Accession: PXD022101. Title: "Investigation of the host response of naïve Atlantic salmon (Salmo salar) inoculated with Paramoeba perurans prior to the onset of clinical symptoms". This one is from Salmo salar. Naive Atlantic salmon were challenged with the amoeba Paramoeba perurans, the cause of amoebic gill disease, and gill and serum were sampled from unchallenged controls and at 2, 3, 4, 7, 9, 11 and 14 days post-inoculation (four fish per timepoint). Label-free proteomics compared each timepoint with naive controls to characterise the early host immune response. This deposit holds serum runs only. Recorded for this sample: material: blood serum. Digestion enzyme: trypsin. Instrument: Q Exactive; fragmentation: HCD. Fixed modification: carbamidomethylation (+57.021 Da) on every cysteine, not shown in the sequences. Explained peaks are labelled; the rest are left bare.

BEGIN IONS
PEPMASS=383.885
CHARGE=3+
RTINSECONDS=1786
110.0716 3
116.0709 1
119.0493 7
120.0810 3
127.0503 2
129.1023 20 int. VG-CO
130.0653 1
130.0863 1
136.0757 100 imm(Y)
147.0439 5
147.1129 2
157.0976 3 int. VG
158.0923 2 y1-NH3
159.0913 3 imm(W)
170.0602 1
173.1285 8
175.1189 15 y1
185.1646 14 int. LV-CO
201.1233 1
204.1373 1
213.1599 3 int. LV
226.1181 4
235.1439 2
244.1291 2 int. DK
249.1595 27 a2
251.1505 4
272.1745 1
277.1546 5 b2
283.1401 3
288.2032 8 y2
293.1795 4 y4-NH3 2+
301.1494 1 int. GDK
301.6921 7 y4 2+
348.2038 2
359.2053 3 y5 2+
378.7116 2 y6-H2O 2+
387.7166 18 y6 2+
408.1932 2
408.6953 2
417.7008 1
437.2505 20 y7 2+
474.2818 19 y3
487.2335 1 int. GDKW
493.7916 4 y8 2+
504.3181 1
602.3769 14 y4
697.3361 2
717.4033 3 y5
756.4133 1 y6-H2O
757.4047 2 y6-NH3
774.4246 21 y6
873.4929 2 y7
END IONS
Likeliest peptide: YLVGDKWIR
Confidence in the match: 99%
Chemical formula: C55H84N14O13; Bond coverage: 8 of 8; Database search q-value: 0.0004; Measured neutral mass: 1148.633 Da; Order taken from the database: none